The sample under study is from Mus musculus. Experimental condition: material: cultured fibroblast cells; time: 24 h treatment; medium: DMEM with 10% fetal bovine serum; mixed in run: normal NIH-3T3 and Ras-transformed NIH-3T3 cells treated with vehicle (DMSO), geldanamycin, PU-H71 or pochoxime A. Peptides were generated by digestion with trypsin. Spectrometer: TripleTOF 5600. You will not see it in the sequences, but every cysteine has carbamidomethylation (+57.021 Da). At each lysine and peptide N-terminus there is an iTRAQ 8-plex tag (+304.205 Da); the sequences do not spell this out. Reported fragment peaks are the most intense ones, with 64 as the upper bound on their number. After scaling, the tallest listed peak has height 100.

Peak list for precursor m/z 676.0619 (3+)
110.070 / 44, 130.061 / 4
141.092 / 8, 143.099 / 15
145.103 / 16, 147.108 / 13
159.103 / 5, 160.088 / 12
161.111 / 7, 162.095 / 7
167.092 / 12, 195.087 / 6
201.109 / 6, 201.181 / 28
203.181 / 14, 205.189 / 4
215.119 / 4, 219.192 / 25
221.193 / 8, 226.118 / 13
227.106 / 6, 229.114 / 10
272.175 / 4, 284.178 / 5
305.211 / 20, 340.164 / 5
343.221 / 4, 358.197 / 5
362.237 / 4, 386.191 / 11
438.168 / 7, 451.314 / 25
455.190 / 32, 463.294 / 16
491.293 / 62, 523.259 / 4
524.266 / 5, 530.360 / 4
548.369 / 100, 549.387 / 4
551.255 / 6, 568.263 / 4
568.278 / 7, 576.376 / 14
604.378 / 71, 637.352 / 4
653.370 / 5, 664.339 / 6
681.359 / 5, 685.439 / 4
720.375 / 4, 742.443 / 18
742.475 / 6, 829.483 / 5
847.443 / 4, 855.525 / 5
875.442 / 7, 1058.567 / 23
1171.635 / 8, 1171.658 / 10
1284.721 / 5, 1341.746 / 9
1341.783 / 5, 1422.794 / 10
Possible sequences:
- WLPQNDLLGHPK (confidence 90%)
- WIPQNDLLGHPK (confidence 5%)
Leucine and isoleucine cannot be told apart here.
Molecular formula: C80[13C]14H148N24[15N]2O23; Calculated monoisotopic mass: 2025.1621 Da; Precursor error: +0.9 ppm; Share of listed intensity explained: 62%; Bond coverage: 9 of 11; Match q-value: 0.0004; Order taken from the database: P3-Q4, N5-D6
Marked peaks for the first candidate:
ion	m/z
imm H	110.070
GH-28 internal	167.092
GH internal	195.087
PQ internal	226.118
whole tag	305.211
y3^2	343.221
y1	451.314
PQND internal	455.190
a1	463.294
b1	491.293
y2-18	530.360
y2	548.369
a2	576.376
b2	604.378
PQNDLL internal	681.359
y3	685.439
y4	742.443
b4	829.483
y5	855.525
b6	1058.567
b7	1171.635
b8	1284.721
b9	1341.746
y10	1422.794